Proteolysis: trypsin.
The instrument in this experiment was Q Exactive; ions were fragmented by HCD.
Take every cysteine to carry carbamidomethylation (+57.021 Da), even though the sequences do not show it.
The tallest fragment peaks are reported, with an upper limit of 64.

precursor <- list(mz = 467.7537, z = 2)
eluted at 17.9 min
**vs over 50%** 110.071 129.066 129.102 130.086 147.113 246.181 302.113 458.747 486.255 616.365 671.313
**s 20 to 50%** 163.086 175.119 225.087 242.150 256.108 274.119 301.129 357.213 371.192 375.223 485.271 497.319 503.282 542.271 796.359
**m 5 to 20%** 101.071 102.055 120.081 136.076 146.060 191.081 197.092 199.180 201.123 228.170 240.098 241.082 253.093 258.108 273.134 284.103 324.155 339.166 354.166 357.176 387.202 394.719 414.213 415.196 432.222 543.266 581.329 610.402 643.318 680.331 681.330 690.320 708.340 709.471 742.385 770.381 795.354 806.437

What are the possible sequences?
1) QW[+3.9949]LQEVK, 90%

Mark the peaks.
101.071 = a(1); 102.055 = Imm-E; 129.102 = y(1)-H2O; 130.086 = y(1)-NH3; 147.113 = y(1); 228.170 = y(2)-H2O; 240.098 = QE-H2O internal; 242.150 = LQ internal; 246.181 = y(2); 258.108 = QE internal; 301.129 = b(2)-H2O; 302.113 = b(2)-NH3; 339.166 = QEV-H2O internal; 357.176 = QEV internal; 357.213 = y(3)-H2O; 371.192 = LQE internal; 375.223 = y(3); 394.719 = y(6)-H2O 2+; 414.213 = b(3)-H2O; 415.196 = b(3)-NH3; 432.222 = b(3); 458.747 = p-H2O 2+; 485.271 = y(4)-H2O; 486.255 = y(4)-NH3; 503.282 = y(4); 542.271 = b(4)-H2O; 616.365 = y(5); 671.313 = b(5)-H2O; 770.381 = b(6)-H2O; 806.437 = y(6)

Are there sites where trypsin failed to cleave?
No, none.